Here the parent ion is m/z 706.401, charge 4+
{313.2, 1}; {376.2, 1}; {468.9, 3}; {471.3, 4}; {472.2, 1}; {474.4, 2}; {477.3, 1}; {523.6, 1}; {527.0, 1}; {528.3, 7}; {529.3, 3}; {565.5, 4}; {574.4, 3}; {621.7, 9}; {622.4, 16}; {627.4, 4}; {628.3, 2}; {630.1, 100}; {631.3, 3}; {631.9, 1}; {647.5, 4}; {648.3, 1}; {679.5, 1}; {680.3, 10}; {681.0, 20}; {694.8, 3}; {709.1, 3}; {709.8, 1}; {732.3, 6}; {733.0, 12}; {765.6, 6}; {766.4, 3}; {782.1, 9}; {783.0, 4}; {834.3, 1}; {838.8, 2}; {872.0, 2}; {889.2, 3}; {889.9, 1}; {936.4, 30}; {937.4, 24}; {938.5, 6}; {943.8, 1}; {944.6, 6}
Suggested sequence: [TMT6plex]-EASMEGIVTIVGLK[TMT6plex]PETTYAVR 90%
PTMs: a TMT 6/10/11-plex tag on the N-terminus and a TMT 6/10/11-plex tag on K14
Monoisotopic mass: 2821.5665 Da
Bond coverage: 6 of 21
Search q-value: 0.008
From protein: Neural cell adhesion molecule 1 (NCAM1, P13591)
Protein positions: 564-585
Observed mass: 2821.575 Da
Stretches of unproven order: E1-V8, T9-I10, P15-R22
Explained peaks:
mz,ion
936.4,y8
468.9,y8^2+
647.5,y9^2+
732.3,y11^2+
782.1,y12^2+
889.2,y14^2+
680.3,b11^2+
709.1,b12^2+
765.6,b13^2+

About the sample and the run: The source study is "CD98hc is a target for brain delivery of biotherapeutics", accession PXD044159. This one is from Homo sapiens. Protein cleavage by trypsin. Instrument: Orbitrap Fusion, CID. Fragment masses are of low resolution, good to about 0.5 m/z.